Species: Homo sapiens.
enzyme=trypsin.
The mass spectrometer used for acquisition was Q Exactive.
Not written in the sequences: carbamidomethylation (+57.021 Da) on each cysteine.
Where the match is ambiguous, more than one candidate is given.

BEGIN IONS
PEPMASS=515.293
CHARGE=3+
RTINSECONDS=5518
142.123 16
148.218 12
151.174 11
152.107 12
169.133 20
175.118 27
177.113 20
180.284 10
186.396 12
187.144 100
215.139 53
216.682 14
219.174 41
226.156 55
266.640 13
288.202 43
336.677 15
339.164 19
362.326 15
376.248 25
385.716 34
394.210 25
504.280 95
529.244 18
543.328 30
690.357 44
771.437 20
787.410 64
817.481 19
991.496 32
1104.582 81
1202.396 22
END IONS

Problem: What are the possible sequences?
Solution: LTPKIGFPWSEIR, 99%

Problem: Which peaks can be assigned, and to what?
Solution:
175.118: y1
288.202: y2
504.280: y4
690.357: y5
787.410: y6
394.210: y6^2
991.496: y8
1104.582: y9
215.139: b2
336.677: y5-H2O^2
187.144: a2
226.156: int. PK
543.328: int. PKIGF

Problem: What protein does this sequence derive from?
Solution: Moesin (MSN, P26038), residues 234 to 246; number of other genes with the same peptide: 2.

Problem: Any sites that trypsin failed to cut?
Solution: 1 in total, after K4.

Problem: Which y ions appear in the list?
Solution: y1, y2, y4, y5, y6, y8 and y9.

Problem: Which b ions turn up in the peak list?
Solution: b2.